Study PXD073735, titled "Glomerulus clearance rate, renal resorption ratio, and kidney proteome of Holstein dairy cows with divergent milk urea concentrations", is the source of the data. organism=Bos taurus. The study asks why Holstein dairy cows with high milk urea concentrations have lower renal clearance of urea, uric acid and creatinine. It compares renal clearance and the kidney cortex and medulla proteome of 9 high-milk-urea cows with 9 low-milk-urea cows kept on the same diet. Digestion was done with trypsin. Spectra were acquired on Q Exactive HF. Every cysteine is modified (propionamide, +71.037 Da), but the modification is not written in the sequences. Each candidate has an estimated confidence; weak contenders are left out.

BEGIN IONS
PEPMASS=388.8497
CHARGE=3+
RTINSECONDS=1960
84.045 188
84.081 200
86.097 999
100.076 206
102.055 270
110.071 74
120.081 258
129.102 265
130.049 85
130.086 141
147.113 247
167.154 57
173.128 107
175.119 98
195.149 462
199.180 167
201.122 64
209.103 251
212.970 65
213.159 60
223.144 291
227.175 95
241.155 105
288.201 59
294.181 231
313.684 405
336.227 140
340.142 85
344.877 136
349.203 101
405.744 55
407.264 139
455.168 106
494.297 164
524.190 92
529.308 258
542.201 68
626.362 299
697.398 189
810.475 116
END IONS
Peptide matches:
- AHMDSESLFK (0.99)
Mods: none | Formula: C50H77N13O17S | Calculated mass: 1163.5281 Da | Error: -0.7 ppm | Intensity explained: 51% | Backbone bonds with an ion: 8 of 9 | From protein: GDP-mannose pyrophosphorylase A (GMPPA, A0A3Q1LUY6) | Location: 368-377 | Observed mass: 1163.527 Da
Annotation: E-H2O immonium = 84.045; K-NH3 immonium = 84.081; L/I immonium = 86.097; E immonium = 102.055; H immonium = 110.071; F immonium = 120.081; y(1)-H2O = 129.102; y(1)-NH3 = 130.086; y(1) = 147.113; b(2) = 209.103; y(2) = 294.181; b(3) = 340.142; y(3) = 407.264; b(4) = 455.168; y(4) = 494.297; b(5)-H2O = 524.190; b(5) = 542.201